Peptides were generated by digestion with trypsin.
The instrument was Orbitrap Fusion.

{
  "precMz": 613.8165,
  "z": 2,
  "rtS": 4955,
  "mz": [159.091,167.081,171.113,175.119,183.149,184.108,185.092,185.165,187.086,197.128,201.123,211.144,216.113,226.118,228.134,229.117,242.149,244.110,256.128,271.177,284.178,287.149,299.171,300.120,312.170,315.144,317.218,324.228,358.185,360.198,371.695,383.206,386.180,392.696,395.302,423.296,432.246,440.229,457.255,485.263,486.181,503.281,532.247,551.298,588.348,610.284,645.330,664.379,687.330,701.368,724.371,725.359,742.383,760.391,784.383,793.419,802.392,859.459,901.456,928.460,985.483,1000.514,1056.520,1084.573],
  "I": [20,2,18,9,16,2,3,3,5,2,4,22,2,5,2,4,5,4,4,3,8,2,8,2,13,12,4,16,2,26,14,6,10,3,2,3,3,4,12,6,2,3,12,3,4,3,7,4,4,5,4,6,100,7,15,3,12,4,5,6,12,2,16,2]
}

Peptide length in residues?
The peptide is 12 residues long.

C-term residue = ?
Arginine [R].

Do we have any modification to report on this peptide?
No modifications to list.

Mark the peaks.
175.119  y(1)
360.198  y(3)
532.247  y(5)
645.330  y(6)
742.383  y(7)
371.695  y(7)^2
928.460  y(8)
985.483  y(9)
1056.520  y(10)
171.113  b(2)
242.149  b(3)
299.171  b(4)
724.371  y(7)-H2O
725.359  y(7)-NH3
271.177  a(4)
183.149  int PL-CO
211.144  int PL
216.113  int GW-CO
228.134  int VAG
244.110  int GW
315.144  int AGW
159.091  imm. W

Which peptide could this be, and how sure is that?
AVAGWPLGDGQR - 99%